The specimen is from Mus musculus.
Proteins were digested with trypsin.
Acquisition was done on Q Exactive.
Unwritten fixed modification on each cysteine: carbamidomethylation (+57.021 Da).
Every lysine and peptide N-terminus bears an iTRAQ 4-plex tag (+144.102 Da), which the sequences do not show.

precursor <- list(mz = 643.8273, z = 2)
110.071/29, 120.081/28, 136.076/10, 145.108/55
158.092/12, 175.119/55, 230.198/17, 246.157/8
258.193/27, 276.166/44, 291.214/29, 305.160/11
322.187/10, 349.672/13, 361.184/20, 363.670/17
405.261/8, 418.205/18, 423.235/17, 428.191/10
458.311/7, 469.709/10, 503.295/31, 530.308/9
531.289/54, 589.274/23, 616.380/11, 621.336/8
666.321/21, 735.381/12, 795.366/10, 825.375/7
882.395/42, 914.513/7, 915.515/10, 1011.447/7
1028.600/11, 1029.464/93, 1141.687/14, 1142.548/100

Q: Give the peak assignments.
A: {"175.119": "y(1)", "322.187": "y(2)", "423.235": "y(3)", "666.321": "y(5)", "795.366": "y(6)", "882.395": "y(7)", "1029.464": "y(8)", "258.193": "b(1)", "405.261": "b(2)", "621.336": "b(4)", "735.381": "b(5)", "158.092": "y(1)-NH3", "305.160": "y(2)-NH3", "1011.447": "y(8)-H2O", "230.198": "a(1)", "120.081": "imm(F)", "145.108": "tag ion"}

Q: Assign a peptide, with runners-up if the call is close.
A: LFSENETFR [99%]

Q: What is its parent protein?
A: Dynein axonemal heavy chain 17 (Dnah17, Q69Z23), residues 700 to 708.

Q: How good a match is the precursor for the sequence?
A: The m/z should be 643.8285 in theory, so the error is -1.9 ppm.